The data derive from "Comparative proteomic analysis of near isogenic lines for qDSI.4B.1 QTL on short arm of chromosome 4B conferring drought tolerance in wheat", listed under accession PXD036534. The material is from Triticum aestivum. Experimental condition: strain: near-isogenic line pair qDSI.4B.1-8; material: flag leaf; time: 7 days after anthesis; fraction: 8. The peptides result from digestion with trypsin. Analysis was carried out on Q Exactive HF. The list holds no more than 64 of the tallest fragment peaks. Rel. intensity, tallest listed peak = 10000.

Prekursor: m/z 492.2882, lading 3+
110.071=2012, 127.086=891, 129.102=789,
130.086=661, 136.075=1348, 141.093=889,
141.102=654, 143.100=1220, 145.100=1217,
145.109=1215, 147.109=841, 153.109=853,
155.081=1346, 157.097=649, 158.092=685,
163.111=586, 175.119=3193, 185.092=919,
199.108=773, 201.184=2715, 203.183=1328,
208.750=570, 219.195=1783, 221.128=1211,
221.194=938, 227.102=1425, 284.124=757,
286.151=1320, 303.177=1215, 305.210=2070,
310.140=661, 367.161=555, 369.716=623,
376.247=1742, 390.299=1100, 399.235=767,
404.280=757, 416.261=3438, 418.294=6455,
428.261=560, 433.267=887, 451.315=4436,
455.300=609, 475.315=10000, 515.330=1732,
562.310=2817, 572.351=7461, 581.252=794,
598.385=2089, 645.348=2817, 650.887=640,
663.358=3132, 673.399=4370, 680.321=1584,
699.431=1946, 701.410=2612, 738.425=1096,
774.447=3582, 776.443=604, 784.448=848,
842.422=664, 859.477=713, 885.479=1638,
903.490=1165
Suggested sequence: [iTRAQ8plex]-LGPETTGVIQR (99%)
Share of listed intensity explained: 52%; Backbone bonds with an ion: 10 of 10; Peptide ends: one end was not made by the enzyme
Fragment assignments: 127.086 (int GP-28), 129.102 (int GV-28), 155.081 (int GP), 157.097 (int GV), 158.092 (y1-17), 175.119 (y1), 199.108 (int PE-28), 227.102 (int PE), 284.124 (int GPE), 286.151 (y2-17), 303.177 (y2), 390.299 (a1), 399.235 (y3-17), 416.261 (y3), 418.294 (b1), 475.315 (b2), 515.330 (y4), 572.351 (y5), 673.399 (y6), 701.410 (b4), 774.447 (y7), 784.448 (b5-18), 885.479 (y8-18), 903.490 (y8)